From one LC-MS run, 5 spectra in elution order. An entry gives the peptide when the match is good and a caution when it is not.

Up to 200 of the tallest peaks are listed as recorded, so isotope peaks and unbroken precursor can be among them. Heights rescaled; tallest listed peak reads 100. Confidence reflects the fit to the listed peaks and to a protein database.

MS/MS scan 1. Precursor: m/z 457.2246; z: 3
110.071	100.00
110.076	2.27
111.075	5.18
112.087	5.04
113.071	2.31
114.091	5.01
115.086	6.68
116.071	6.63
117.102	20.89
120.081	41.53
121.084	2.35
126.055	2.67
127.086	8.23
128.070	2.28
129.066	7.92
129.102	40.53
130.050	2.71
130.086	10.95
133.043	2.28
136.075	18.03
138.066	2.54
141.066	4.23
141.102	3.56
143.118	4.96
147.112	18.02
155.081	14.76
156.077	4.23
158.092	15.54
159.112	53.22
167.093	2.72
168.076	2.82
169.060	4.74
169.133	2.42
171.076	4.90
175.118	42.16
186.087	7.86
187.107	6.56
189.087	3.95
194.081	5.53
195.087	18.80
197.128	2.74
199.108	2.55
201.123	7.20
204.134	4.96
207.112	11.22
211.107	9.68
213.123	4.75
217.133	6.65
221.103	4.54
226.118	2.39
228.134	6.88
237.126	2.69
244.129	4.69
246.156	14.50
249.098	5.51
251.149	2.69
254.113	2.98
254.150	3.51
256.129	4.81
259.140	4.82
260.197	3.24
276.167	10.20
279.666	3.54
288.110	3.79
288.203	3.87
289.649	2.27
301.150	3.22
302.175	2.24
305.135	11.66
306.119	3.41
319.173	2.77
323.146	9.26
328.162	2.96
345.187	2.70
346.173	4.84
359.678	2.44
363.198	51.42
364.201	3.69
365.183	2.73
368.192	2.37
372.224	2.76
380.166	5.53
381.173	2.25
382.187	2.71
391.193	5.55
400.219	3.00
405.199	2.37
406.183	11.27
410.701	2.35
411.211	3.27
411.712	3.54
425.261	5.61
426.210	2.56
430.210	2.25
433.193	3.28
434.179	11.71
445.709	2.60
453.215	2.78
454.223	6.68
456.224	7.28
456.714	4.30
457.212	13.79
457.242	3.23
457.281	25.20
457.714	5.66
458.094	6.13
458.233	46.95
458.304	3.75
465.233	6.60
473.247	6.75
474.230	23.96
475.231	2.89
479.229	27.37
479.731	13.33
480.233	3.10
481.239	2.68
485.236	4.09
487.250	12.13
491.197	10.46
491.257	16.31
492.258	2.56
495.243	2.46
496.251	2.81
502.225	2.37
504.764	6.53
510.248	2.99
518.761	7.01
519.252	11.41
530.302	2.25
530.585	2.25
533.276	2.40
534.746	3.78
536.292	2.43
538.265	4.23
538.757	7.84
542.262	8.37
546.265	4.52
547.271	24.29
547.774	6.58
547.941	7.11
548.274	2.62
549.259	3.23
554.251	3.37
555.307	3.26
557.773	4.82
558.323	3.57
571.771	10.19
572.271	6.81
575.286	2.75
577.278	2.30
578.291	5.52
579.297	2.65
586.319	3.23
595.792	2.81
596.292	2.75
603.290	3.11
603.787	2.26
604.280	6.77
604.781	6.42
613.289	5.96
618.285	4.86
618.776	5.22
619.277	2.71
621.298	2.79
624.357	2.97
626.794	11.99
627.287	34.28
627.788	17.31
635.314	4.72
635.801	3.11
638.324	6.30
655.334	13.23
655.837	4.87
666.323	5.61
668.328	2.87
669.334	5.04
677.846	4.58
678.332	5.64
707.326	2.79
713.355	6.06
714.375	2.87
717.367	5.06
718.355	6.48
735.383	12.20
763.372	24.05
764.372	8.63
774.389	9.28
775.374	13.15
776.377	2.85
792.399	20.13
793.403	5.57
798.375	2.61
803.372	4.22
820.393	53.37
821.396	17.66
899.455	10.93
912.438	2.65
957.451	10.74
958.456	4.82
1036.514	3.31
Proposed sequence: [Formyl]-VQGQHGPFQSTR
Estimated confidence: 0.75
Lower-ranked matches: none found
Neutral mass: 1368.652 Da
Fragment assignments:
- 175.12: y1 +R
- 276.17: y2 +T
- 363.20: y3 +S
- 491.26: y4 +Q
- 638.32: y5 +F
- 735.38: y6 +P
- 368.19: y6²⁺
- 792.40: y7 +G
- 465.23: y8²⁺ +H
- 557.77: y10²⁺ +GQ
- 128.07: b1 +[Formyl]-V
- 256.13: b2 +Q
- 158.09: y1-NH3
- 259.14: y2-NH3
- 345.19: y3-H2O
- 346.17: y3-NH3
- 473.25: y4-H2O
- 474.23: y4-NH3
- 237.13: y4-H2O²⁺
- 621.30: y5-NH3
- 717.37: y6-H2O
- 718.36: y6-NH3
- 359.68: y6-NH3²⁺
- 774.39: y7-H2O
- 775.37: y7-NH3
- 912.44: y8-NH3
- 549.26: y10-NH3²⁺
- 613.29: y11-NH3²⁺
- 228.13: a2
- 323.15: internal-GQH
- 380.17: internal-GQHG
- 430.21: internal-GPFQ
- 110.07: imm(H)
- 112.09: imm(R-NH3)
- 120.08: imm(F)
- 111.08: imm(H) M+1
- 121.08: imm(F) M+1
- 364.20: y3 M+1
- 381.17: internal-GQHG M+1
- 475.23: y4-NH3 M+1
- 492.26: y4 M+1
- 776.38: y7-NH3 M+1
- 793.40: y7 M+1

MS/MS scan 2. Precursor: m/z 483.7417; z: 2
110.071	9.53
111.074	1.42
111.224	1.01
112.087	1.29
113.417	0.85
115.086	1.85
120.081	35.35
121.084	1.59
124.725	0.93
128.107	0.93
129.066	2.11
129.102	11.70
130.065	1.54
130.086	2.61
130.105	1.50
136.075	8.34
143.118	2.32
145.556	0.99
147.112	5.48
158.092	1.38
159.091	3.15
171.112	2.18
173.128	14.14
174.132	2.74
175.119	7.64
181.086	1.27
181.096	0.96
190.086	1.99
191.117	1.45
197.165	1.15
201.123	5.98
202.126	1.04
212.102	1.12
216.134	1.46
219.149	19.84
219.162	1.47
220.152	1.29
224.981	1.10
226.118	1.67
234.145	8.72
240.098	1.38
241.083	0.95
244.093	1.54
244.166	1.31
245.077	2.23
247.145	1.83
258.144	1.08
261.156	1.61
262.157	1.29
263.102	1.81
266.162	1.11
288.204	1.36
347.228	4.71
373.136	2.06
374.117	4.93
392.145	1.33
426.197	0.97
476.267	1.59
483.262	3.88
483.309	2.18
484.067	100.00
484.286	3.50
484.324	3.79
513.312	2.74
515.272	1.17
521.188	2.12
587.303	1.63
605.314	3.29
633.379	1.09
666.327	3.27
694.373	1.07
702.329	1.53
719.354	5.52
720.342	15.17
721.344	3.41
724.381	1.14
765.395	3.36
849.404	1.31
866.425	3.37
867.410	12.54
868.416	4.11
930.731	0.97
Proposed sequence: VFDQ[Deamidated]EISK
Estimated confidence: 0.99
Lower-ranked matches: none found
Explained intensity: 46%
Neutral mass: 965.469 Da
Residues the ladder does not order: none
Fragment assignments:
- 147.11: y1 +K
- 234.15: y2 +S
- 347.23: y3 +I
- 476.27: y4 +E
- 605.31: y5 +Q[Deamidated]
- 720.34: y6 +D
- 867.41: y7 +F
- 247.15: b2 +VF
- 129.10: y1-H2O
- 130.09: y1-NH3
- 216.13: y2-H2O
- 587.30: y5-H2O
- 702.33: y6-H2O
- 849.40: y7-H2O
- 219.15: a2
- 173.13: internal-IS-CO
- 201.12: internal-IS
- 245.08: internal-DQ[Deamidated]
- 263.10: internal-FD
- 374.12: internal-DQ[Deamidated]E
- 392.15: internal-FDQ[Deamidated]
- 521.19: internal-FDQ[Deamidated]E
- 120.08: imm(F)
- 121.08: imm(F) M+1
- 130.11: y1-H2O M+1
- 174.13: internal-IS-CO M+1
- 202.13: internal-IS M+1
- 220.15: a2 M+1
- 721.34: y6 M+1
- 868.42: y7 M+1

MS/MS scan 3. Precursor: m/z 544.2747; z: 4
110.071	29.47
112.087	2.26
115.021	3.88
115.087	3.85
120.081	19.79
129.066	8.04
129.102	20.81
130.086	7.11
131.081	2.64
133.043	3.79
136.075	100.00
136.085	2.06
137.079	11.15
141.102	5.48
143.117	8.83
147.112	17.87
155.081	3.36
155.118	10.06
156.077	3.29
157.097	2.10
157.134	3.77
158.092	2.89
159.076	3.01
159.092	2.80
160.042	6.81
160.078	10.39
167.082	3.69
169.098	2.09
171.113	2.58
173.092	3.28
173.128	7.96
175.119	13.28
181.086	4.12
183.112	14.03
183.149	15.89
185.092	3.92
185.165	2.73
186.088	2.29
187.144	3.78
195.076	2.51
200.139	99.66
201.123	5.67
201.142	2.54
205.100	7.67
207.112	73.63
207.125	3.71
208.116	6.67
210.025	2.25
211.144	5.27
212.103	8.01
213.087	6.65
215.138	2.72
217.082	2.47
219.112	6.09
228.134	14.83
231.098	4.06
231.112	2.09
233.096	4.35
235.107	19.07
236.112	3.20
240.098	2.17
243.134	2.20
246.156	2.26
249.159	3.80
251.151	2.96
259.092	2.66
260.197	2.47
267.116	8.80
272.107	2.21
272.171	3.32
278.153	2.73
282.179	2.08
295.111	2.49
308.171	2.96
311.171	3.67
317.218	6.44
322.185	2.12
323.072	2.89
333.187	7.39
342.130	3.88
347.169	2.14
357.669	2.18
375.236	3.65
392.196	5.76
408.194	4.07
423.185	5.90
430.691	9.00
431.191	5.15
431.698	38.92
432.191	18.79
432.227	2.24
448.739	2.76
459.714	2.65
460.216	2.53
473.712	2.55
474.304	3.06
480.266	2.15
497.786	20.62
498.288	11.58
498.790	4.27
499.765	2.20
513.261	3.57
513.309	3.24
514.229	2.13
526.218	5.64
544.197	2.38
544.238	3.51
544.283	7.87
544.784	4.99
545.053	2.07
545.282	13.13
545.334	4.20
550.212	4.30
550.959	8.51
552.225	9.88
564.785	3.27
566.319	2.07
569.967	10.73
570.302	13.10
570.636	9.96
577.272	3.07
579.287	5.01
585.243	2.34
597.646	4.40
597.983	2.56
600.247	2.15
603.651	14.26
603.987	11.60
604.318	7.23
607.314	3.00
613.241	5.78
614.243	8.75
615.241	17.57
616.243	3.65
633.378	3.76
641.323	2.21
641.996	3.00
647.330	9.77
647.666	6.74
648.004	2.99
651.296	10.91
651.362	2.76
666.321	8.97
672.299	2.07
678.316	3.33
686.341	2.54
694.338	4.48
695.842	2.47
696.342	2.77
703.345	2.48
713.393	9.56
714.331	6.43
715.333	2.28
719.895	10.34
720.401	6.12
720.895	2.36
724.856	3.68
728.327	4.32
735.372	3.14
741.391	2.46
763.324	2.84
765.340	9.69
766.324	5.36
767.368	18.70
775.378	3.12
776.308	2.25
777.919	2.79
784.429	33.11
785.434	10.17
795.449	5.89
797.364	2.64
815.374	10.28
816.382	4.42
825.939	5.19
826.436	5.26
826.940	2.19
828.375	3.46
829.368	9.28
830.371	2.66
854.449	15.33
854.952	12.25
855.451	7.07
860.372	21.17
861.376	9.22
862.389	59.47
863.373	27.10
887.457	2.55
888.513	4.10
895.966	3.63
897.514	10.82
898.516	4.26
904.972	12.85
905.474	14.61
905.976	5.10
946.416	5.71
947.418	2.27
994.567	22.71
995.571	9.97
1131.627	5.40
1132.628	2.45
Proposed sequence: AYMTGPDHGIHPLAN[Ammonia-loss]GGGKGLK
Estimated confidence: 0.70
Lower-ranked matches: none found
Neutral mass: 2173.070 Da
Fragment assignments:
- 147.11: y1 +K
- 260.20: y2 +L
- 317.22: y3 +G
- 713.39: y8
- 784.43: y9 +A
- 897.51: y10 +L
- 994.57: y11 +P
- 497.79: y11²⁺
- 1131.63: y12 +H
- 566.32: y12²⁺
- 651.36: y14²⁺ +GI
- 719.90: y15²⁺ +H
- 480.27: y15³⁺
- 825.94: y17²⁺ +PD
- 550.96: y17³⁺
- 854.45: y18²⁺ +G
- 569.97: y18³⁺
- 904.97: y19²⁺ +T
- 603.65: y19³⁺
- 647.33: y20³⁺ +M
- 235.11: b2 +AY
- 129.10: y1-H2O
- 130.09: y1-NH3
- 895.97: y19-H2O²⁺
- 207.11: a2
- 282.18: internal-PLA
- 308.17: internal-HGI
- 110.07: imm(H)
- 136.08: imm(Y)
- 137.08: imm(Y) M+1
- 208.12: a2 M+1
- 236.11: b2 M+1
- 498.29: y11²⁺ M+1
- 498.79: y11²⁺ M+2
- 570.30: y18³⁺ M+1
- 570.64: y18³⁺ M+2
- 603.99: y19³⁺ M+1
- 604.32: y19³⁺ M+2
- 647.67: y20³⁺ M+1
- 648.00: y20³⁺ M+2
- 720.40: y15²⁺ M+1
- 785.43: y9 M+1
- 826.44: y17²⁺ M+1
- 826.94: y17²⁺ M+2
- 854.95: y18²⁺ M+1
- 855.45: y18²⁺ M+2
- 898.52: y10 M+1
- 905.47: y19²⁺ M+1
- 905.98: y19²⁺ M+2
- 995.57: y11 M+1
- 1132.63: y12 M+1

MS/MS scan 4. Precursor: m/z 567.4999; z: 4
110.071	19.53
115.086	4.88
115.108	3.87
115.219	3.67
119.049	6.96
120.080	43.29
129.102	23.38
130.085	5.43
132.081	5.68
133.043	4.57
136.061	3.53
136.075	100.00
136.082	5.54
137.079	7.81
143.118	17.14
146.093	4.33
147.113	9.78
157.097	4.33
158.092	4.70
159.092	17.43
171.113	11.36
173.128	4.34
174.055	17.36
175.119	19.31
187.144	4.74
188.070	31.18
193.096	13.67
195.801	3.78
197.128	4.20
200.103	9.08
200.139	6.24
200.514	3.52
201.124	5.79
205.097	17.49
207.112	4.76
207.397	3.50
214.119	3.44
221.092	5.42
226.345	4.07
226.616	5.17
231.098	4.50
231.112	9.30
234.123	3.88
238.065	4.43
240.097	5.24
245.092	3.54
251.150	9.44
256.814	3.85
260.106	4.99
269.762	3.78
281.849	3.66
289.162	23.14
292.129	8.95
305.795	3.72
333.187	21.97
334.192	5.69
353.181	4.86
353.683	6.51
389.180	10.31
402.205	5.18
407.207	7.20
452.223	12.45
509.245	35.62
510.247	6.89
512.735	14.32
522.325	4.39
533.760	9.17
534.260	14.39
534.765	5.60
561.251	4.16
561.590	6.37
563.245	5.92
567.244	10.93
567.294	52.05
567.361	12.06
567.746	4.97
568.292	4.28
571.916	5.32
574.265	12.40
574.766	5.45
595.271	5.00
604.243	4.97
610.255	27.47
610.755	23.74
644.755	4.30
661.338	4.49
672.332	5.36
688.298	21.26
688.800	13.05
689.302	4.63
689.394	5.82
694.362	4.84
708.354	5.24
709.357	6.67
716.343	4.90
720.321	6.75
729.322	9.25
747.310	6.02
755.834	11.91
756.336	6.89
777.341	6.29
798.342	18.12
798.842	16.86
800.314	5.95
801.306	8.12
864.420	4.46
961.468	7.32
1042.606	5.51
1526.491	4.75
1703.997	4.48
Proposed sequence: IHLQPQYEGDVGYGYGYGGR with a calcium ion in place of two protons (+37.947 Da); the site is not settled
Estimated confidence: 0.90
Lower-ranked matches: none found
Neutral mass: 2265.970 Da
Fragment assignments:
- 175.12: y1 +R
- 289.16: y3 +GG
- 452.22: y4 +Y
- 226.62: y4²⁺
- 509.25: y5 +G
- 729.32: y7 +GY
- 251.15: b2 +IH
- 533.76: b9²⁺
- 610.26: b10²⁺ +D[Cation:Ca]
- 688.30: b12²⁺ +VG
- 798.34: b14²⁺ +YG
- 158.09: y1-NH3
- 563.25: prec-NH3⁴⁺
- 389.18: internal-PQY
- 110.07: imm(H)
- 136.08: imm(Y)
- 137.08: imm(Y) M+1
- 510.25: y5 M+1
- 610.76: b10²⁺ M+1
- 688.80: b12²⁺ M+1
- 689.30: b12²⁺ M+2
- 798.84: b14²⁺ M+1

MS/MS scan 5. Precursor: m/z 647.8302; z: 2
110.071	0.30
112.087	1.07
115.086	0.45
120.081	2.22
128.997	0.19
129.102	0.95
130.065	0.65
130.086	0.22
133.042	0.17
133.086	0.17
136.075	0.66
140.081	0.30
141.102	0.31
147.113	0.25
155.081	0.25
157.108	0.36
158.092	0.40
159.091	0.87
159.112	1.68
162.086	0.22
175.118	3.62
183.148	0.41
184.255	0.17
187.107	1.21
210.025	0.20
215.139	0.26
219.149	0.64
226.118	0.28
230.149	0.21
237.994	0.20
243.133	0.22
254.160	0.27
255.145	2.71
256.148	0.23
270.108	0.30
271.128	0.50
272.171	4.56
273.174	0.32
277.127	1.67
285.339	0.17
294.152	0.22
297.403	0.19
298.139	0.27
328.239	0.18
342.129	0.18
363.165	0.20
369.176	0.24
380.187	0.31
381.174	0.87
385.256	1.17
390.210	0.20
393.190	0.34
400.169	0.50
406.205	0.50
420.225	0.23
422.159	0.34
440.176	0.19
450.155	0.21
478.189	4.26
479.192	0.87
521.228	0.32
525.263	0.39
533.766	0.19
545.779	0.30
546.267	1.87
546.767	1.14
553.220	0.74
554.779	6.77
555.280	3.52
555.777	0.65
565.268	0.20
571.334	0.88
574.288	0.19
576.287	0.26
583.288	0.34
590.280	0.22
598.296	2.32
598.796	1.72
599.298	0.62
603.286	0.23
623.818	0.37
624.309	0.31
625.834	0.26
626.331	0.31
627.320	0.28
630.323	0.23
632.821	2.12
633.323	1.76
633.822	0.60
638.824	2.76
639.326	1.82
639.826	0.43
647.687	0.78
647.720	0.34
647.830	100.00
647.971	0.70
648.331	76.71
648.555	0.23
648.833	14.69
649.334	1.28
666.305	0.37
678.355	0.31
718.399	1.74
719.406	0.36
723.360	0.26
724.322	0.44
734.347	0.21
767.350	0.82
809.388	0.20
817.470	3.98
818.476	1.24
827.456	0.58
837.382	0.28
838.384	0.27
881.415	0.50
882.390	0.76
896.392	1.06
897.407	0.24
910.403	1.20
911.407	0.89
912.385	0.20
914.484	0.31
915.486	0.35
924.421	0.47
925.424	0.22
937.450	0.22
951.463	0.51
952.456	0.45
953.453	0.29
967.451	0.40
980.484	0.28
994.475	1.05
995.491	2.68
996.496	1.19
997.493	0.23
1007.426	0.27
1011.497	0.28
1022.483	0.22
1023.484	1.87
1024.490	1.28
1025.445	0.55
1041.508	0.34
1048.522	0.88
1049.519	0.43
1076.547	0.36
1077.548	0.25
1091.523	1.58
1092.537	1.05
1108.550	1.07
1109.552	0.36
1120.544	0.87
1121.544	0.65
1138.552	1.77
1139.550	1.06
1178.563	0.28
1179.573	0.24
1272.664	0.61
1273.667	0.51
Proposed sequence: VSPGDVFWIPR with a sodium ion in place of a proton (+21.982 Da); the site is not settled
Estimated confidence: 0.90
Lower-ranked matches: none found
Neutral mass: 1293.646 Da
Fragment assignments:
- 175.12: y1 +R
- 272.17: y2 +P
- 385.26: y3 +I
- 571.33: y4 +W
- 718.40: y5 +F
- 817.47: y6 +V
- 1011.50: y8 +GD[Cation:Na]
- 1108.55: y9 +P
- 554.78: y9²⁺
- 598.30: y10²⁺ +S
- 187.11: b2 +VS
- 478.19: b5 +PGD[Cation:Na]
- 724.32: b7 +VF
- 910.40: b8 +W
- 1023.48: b9 +I
- 1120.54: b10 +P
- 157.11: y1-H2O
- 158.09: y1-NH3
- 254.16: y2-H2O
- 255.15: y2-NH3
- 937.45: y7-NH3
- 994.48: y8-NH3
- 1091.52: y9-NH3
- 545.78: y9-H2O²⁺
- 546.27: y9-NH3²⁺
- 1178.56: y10-NH3
- 159.11: a2
- 995.49: a9
- 638.82: prec-H2O²⁺
- 647.83: prec²⁺
- 155.08: internal-PG
- 112.09: imm(R-NH3)
- 120.08: imm(F)
- 159.09: imm(W)
- 256.15: y2-NH3 M+1
- 273.17: y2 M+1
- 479.19: b5 M+1
- 546.77: y9-NH3²⁺ M+1
- 555.28: y9²⁺ M+1
- 555.78: y9²⁺ M+2
- 598.80: y10²⁺ M+1
- 599.30: y10²⁺ M+2
- 639.33: prec-H2O²⁺ M+1
- 639.83: prec-H2O²⁺ M+2
- 648.33: prec²⁺ M+1
- 648.83: prec²⁺ M+2
- 649.33: prec²⁺ M+3
- 719.41: y5 M+1
- 818.48: y6 M+1
- 911.41: b8 M+1
- 996.50: a9 M+1
- 997.49: a9 M+2
- 1024.49: b9 M+1
- 1109.55: y9 M+1
- 1121.54: b10 M+1
- 1179.57: y10-NH3 M+1

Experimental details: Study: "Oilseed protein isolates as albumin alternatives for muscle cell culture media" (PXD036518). The study tests bulk oilseed protein isolates from rapeseed, cottonseed and soybean as cheap replacements for recombinant albumin in serum-free media for bovine muscle stem cells. The isolates were characterized by shotgun proteomics to relate their protein composition to their function in culture. The sample: organism: Brassica napus; material: rapeseed protein isolate; extract: alkaline extraction, acid precipitation, soluble at pH 7.2, ultrafiltration 3 kDa. The digest was prepared with trypsin. Data were collected with HCD fragmentation on Orbitrap Exploris 480.